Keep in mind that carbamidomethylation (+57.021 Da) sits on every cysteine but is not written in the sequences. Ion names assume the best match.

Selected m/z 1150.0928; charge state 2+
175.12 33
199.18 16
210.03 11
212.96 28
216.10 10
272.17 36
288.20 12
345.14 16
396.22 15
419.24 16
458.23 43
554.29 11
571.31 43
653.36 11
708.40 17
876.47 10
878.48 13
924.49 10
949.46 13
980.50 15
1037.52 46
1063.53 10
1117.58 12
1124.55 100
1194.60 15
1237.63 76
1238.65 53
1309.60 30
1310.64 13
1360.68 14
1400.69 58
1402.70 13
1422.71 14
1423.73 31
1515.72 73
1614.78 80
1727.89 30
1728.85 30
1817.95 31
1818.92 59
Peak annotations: y1 175.12, a2 199.18, internal TN 216.10, y2 272.17, internal TNE 345.14, y3 419.24, internal ITNE 458.23, b5-NH3 554.29, b5 571.31, y9 980.50, y10 1037.52, y11 1124.55, y12 1237.63, y13 1400.69, y14 1515.72, y15 1614.78, y16 1727.89
Peptide call: LITNEIVDYISGGGFSNVFPR at M+1
Confidence: high, 90%
PTMs: none; Matched intensity: 60%; Backbone bonds with an ion: 11 of 20; Protein: Tripeptidyl-peptidase 1 (TPP1, O14773); Taxon: Homo sapiens; Observed mass: 2298.171 Da (M+1 peak); Order not shown by the fragments: L1-E5, G13-V18

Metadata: The sample was sourced from Homo sapiens. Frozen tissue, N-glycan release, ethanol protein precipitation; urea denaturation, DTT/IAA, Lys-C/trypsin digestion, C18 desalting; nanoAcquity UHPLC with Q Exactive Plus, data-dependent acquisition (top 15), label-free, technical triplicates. Sample conditions: material: lung tissue; clinical group: lung adenocarcinoma tumor; method: nanoLC-MS/MS, Q Exactive Plus, data-dependent, label-free. Fragmentation type: HCD.